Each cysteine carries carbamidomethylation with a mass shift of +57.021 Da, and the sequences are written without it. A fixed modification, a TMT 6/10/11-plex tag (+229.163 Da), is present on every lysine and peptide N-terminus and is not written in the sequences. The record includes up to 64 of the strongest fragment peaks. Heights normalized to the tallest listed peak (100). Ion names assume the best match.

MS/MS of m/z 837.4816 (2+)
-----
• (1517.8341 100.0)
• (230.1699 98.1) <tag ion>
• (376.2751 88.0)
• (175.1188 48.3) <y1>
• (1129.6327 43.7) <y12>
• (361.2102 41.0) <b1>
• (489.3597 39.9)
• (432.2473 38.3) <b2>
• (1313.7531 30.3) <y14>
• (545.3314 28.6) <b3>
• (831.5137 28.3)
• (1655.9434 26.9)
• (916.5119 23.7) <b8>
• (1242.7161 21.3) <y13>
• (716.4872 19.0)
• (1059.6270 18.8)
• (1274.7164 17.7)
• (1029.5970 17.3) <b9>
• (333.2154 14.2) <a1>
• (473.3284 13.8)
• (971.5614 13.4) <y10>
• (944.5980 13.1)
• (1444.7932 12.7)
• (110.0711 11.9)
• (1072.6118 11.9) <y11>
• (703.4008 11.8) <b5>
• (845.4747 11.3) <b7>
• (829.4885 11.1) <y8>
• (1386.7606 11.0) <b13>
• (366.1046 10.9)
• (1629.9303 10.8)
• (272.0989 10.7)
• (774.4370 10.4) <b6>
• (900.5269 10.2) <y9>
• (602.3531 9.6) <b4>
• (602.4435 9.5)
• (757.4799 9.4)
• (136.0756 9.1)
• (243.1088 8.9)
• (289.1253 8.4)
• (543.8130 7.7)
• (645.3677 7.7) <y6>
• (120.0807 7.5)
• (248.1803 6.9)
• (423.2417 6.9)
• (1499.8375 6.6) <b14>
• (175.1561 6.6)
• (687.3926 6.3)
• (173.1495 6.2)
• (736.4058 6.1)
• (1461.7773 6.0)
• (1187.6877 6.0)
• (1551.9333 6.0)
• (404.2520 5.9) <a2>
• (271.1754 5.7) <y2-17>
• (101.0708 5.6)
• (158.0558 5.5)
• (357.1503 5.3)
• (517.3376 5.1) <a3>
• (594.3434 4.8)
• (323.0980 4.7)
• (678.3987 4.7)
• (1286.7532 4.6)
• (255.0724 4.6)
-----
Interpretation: MALGTAAALGSNVIR
Assignment confidence: near certain, 99%
Elemental formula: C69[13C]4H129N20[15N]O21S; Theoretical neutral mass: 1672.9497 Da; Error: -0.6 ppm; Explained intensity: 48%; Cleavages seen: 11 of 14; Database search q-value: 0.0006; Protein: Melanophilin (MLPH, Q9BV36); Position in protein: 285-299; Protein's organism: Homo sapiens; Measured neutral mass: 1672.949 Da; Stretches of unproven order: G10-V13

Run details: The material is from Homo sapiens. Sample conditions: material: esophageal biopsy; multiplexed: Barrett's esophagus, paired adjacent normal and non-Barrett's control biopsies. Cleavage enzyme: trypsin. Mass spectrometer: Q Exactive HF-X. The software merged each recognised isotope cluster into one peak at charge 1.